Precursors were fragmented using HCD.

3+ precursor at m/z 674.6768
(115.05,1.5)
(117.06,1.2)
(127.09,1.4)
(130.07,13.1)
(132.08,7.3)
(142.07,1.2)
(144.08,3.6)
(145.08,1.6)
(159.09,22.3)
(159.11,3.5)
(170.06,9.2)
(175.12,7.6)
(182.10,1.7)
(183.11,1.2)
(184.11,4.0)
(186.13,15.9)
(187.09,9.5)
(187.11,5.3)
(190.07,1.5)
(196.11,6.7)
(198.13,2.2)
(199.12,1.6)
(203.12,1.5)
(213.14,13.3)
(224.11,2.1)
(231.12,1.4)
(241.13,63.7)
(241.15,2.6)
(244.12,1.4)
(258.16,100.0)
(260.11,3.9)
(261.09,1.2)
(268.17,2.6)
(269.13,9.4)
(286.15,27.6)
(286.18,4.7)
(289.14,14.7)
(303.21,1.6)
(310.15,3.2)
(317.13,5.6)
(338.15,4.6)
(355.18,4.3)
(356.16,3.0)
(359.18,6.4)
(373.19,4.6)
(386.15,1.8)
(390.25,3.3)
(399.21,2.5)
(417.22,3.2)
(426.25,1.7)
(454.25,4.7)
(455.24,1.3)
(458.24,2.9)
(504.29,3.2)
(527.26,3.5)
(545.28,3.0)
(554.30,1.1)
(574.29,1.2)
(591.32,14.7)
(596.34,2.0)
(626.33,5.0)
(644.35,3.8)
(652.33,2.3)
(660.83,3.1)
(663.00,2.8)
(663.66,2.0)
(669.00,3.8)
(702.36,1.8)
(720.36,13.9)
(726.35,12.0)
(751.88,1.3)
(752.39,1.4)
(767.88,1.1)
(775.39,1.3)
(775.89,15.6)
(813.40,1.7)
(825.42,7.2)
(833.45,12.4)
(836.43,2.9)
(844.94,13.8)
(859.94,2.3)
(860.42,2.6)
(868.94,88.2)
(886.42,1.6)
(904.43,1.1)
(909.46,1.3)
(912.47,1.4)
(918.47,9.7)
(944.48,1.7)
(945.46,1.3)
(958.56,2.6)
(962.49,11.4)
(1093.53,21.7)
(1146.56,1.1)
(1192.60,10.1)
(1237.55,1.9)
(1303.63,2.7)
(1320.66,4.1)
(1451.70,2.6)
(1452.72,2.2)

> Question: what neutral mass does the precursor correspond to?
2021.009 Da, the result of (m/z minus 1.00728) times 3.

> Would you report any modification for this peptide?
No, none to report.

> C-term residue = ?
Arginine [R].

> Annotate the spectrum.
- y(1), 175.12
- y(2), 303.21
- y(3), 390.25
- y(4), 504.29
- y(5), 591.32
- y(6), 720.36
- y(7), 833.45
- y(8), 962.49
- y(9), 1093.53
- y(10), 1192.60
- y(11), 1320.66
- y(11)²⁺, 660.83
- y(12), 1451.70
- y(12)²⁺, 726.35
- y(13)²⁺, 775.89
- y(14)²⁺, 825.42
- y(15)²⁺, 868.94
- y(16)²⁺, 918.47
- b(2), 286.15
- b(3), 373.19
- y(5)-NH3, 574.29
- y(8)-H2O, 944.48
- y(8)-NH3, 945.46
- y(11)-NH3, 1303.63
- y(11)-NH3²⁺, 652.33
- y(15)-H2O²⁺, 859.94
- y(15)-NH3²⁺, 860.42
- b(3)-H2O, 355.18
- b(4)-H2O, 454.25
- b(7)-NH3, 813.40
- b(8)-NH3, 912.47
- a(2), 258.16
- parent-NH3³⁺, 669.00
- internal-VS-CO, 159.11
- internal-VS, 187.11
- internal-VM-CO, 203.12
- internal-VM, 231.12
- internal-MQ, 260.11
- internal-ME, 261.09
- internal-VSV-H2O, 268.17
- internal-VSV, 286.18
- internal-VMQ, 359.18
- internal-SVVM, 417.22
- internal-VVMQ, 458.24
- imm. W, 159.09

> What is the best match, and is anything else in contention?
WVSVVMQVMELESNSKR
Certainty: very high